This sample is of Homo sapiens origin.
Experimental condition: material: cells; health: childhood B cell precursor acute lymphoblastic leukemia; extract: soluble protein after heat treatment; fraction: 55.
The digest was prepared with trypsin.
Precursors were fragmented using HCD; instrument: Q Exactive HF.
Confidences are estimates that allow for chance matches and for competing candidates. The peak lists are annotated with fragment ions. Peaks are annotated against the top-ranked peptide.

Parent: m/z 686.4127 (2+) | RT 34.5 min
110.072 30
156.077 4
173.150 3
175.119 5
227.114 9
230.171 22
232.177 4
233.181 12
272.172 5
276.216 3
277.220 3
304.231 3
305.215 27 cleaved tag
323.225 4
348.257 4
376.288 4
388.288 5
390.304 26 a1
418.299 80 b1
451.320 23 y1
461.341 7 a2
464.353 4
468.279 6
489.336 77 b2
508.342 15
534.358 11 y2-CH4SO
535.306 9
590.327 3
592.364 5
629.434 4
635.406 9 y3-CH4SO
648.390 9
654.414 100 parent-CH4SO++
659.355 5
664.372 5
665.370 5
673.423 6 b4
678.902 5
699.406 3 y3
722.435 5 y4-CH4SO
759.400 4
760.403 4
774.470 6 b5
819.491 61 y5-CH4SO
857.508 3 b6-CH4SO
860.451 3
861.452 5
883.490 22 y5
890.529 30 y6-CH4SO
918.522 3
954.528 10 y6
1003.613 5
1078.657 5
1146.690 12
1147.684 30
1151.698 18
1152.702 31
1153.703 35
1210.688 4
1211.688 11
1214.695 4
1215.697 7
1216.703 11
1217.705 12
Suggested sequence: [TMTpro]-LAPSTM[Oxidation]K[TMTpro], high
Elemental formula: C48[13C]14H108N10[15N]4O17S
Calculated mass: 1370.8089 Da
Precursor neutral mass: 1370.811 Da
Stretches of unproven order: P3-S4